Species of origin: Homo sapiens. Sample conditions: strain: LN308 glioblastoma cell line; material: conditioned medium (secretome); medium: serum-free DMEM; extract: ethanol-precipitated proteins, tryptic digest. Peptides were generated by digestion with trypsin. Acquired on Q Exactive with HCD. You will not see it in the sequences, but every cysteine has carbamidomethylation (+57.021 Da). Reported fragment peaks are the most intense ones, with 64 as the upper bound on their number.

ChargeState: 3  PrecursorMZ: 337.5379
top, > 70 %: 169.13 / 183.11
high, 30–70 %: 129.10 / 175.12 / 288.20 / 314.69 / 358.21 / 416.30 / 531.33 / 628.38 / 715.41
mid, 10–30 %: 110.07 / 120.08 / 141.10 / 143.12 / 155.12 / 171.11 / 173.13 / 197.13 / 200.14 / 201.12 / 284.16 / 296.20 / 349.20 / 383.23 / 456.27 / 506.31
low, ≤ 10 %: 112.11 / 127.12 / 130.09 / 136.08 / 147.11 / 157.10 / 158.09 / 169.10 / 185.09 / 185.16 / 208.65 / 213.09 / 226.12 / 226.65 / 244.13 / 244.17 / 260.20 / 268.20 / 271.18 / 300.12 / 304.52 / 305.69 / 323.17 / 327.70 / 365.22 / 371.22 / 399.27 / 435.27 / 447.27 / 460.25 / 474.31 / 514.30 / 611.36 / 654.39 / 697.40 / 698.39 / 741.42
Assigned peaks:
- y(1) +R, 175.12
- y(2) +L, 288.20
- y(3) +K, 416.30
- y(3)++, 208.65
- y(4) +D, 531.33
- y(5) +P, 628.38
- y(5)++, 314.69
- y(6) +S, 715.41
- y(6)++, 358.21
- b(2) +(+26)-VG, 183.11
- b(3) +I, 296.20
- b(4) +S, 383.23
- y(1)-NH3, 158.09
- y(2)-NH3, 271.18
- y(3)-NH3, 399.27
- y(3)-NH3++, 200.14
- y(4)-NH3, 514.30
- y(5)-H2O++, 305.69
- y(6)-H2O, 697.40
- y(6)-NH3, 698.39
- y(6)-H2O++, 349.20
- b(4)-H2O, 365.22
- a(2), 155.12
- a(3), 268.20
- int GI-CO, 143.12
- int SP-CO, 157.10
- int GI, 171.11
- int IS-CO, 173.13
- int SP, 185.09
- int IS, 201.12
- int PD, 213.09
- int DK, 244.13
- int SPD, 300.12
Candidate: (+26)-VGISPDKLR - favoured, 80%